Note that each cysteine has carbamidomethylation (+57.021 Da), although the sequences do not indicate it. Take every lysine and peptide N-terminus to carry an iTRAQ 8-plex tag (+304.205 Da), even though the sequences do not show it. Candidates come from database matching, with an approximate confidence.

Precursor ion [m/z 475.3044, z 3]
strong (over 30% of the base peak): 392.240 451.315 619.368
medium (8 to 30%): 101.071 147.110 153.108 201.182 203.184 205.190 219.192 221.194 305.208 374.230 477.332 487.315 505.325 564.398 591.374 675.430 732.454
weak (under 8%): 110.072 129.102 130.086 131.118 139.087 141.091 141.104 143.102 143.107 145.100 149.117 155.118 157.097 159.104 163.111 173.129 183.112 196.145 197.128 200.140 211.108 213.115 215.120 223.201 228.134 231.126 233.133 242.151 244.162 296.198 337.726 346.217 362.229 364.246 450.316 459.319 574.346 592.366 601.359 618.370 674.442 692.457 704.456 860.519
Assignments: 451.315 is y1+ +K, 564.398 is y2+ +L, 692.457 is y3+ +Q, 392.240 is b1+ +S, 505.325 is b2+ +L, 619.368 is b3+ +N, 732.454 is b4+ +I, 674.442 is y3-H2O+, 675.430 is y3-NH3+, 487.315 is b2-H2O+, 601.359 is b3-H2O+, 364.246 is a1+, 477.332 is a2+, 591.374 is a3+, 704.456 is a4+, 200.140 is int LN-CO, 228.134 is int LN, 242.151 is int IQ, 101.071 is imm. Q, 305.208 is intact tag
Candidates:
  SLNIQLK (near certain)
Calculated mass: 1422.9020 Da | Share of listed intensity explained: 56% | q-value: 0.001 | Neutral mass: 1422.891 Da | Residues the ladder does not order: none

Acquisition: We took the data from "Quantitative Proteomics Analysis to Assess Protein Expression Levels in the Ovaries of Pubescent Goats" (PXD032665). The sample was obtained from Capra hircus. Protease: trypsin. The mass spectrometer used for acquisition was Q Exactive HF.